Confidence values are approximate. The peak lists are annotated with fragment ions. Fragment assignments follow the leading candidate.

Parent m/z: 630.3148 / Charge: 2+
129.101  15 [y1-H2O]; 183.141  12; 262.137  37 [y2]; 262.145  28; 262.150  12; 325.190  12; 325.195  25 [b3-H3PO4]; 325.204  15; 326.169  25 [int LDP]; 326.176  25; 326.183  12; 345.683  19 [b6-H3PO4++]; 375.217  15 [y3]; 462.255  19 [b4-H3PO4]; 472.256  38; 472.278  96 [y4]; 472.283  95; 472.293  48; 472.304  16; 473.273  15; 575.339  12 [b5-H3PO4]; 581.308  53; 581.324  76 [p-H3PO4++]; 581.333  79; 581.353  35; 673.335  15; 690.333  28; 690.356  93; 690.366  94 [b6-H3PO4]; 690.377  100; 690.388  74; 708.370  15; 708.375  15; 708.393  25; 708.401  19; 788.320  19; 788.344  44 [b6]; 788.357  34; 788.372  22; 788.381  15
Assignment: RVS[Phospho]HLDPLDK, almost certain
Theoretical neutral mass: 1258.6071 Da
Precursor mass error: +6.3 ppm
Explained intensity: 33%
Protein: Negatively light-regulated protein (CHLRE_06g307200v5, A8IMV0)
Position in protein: 85-94

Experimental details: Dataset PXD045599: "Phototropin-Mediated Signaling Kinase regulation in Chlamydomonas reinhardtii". Sample origin: Chlamydomonas reinhardtii. Protease: trypsin. Data were collected on TripleTOF 5600.